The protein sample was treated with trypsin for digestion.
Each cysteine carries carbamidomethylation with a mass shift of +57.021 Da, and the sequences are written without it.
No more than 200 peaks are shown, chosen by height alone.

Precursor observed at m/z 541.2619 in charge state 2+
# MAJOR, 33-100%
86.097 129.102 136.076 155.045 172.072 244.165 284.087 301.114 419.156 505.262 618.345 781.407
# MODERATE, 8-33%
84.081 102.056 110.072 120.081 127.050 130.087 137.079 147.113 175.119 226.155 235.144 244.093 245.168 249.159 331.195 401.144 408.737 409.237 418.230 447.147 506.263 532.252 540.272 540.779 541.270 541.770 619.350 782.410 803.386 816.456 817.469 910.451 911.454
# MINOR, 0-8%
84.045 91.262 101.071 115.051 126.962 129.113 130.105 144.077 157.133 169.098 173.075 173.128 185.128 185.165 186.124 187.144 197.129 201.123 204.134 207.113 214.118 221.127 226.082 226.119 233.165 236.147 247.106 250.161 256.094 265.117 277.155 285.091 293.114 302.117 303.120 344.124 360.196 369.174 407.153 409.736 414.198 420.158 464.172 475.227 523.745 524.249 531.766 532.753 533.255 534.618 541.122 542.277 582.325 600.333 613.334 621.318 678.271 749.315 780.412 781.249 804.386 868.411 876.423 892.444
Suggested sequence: GNEYLSSSPK (very strong)
Calculated monoisotopic mass: 1080.5088 Da
Cleavages seen: 8 of 9
Order taken from the database: G1-N2
Ions assigned: 84.045: E-H2O immonium | 84.081: K-NH3 immonium | 86.097: L/I immonium | 102.056: E immonium | 129.102: y1-H2O | 130.087: y1-NH3 | 130.105: y1-H2O+i | 136.076: Y immonium | 137.079: Y immonium+i | 144.077: a2 | 147.113: y1 | 155.045: b2-NH3 | 172.072: b2 | 173.075: b2+i | 173.128: int(LS-CO) | 201.123: int(LS) | 226.082: int(NE-H2O) | 226.155: y2-H2O | 244.093: int(NE) | 244.165: y2 | 245.168: y2+i | 249.159: int(YL-CO) | 250.161: int(YL-CO)+i | 265.117: int(EY-CO) | 277.155: int(YL) | 284.087: b3-NH3 | 285.091: b3-NH3+i | 293.114: int(EY) | 301.114: b3 | 302.117: b3+i | 331.195: y3 | 407.153: int(NEY) | 418.230: y4 | 447.147: b4-NH3 | 464.172: b4 | 505.262: y5 | 506.263: y5+i | 532.252: precursor-H2O^2 | 532.753: precursor-H2O^2+i | 533.255: precursor-H2O^2+2i | 600.333: y6-H2O | 618.345: y6 | 619.350: y6+i | 781.407: y7 | 782.410: y7+i | 892.444: y8-H2O | 910.451: y8 | 911.454: y8+i